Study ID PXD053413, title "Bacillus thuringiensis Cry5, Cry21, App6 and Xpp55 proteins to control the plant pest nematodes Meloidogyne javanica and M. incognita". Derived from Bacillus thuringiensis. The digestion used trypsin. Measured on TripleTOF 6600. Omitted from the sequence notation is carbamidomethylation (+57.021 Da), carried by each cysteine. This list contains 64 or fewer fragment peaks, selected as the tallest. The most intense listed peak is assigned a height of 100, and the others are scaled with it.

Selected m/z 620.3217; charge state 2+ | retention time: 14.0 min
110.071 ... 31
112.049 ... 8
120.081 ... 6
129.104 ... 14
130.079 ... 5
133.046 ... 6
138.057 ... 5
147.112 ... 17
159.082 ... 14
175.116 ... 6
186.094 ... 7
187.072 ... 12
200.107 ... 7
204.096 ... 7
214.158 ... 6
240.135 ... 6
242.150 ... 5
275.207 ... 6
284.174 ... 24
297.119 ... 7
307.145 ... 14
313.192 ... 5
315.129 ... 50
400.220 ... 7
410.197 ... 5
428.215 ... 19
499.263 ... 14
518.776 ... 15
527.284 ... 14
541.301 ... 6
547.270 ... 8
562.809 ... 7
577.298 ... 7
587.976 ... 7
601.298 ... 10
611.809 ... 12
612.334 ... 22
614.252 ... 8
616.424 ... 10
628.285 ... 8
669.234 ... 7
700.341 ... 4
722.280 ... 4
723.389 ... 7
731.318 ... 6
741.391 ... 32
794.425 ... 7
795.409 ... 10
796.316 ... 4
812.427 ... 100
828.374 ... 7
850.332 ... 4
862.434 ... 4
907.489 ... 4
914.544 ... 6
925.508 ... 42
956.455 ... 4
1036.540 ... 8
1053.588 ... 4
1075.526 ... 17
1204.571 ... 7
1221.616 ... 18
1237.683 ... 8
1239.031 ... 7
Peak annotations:
y1 +K 147.112
y2 +H 284.174
y4 +EK 541.301
y5 +A 612.334
y6 +E 741.391
y7 +A 812.427
y8 +I 925.508
y9 +Q 1053.588
y9^2+ 527.284
y10^2+ +A 562.809
b2 +DA 187.072
b3 +Q 315.129
b4 +I 428.215
b6 +AE 628.285
b8 +AE 828.374
b9 +K 956.455
b10^2+ +H 547.270
y1-H2O 129.104
y6-H2O 723.389
y7-H2O 794.425
y7-NH3 795.409
y8-H2O 907.489
y9-NH3 1036.540
y9-NH3^2+ 518.776
b3-H2O 297.119
b4-H2O 410.197
b10-H2O 1075.526
a4 400.220
precursor-NH3^2+ 611.809
QI internal 242.150
imm H 110.071
Candidate: DAQIAEAEKHK (0.99)
Formula: C52H86N16O19 | Theoretical neutral mass: 1238.6255 Da | Mass error: +2.7 ppm | Matched intensity: 68% | Observed mass: 1238.629 Da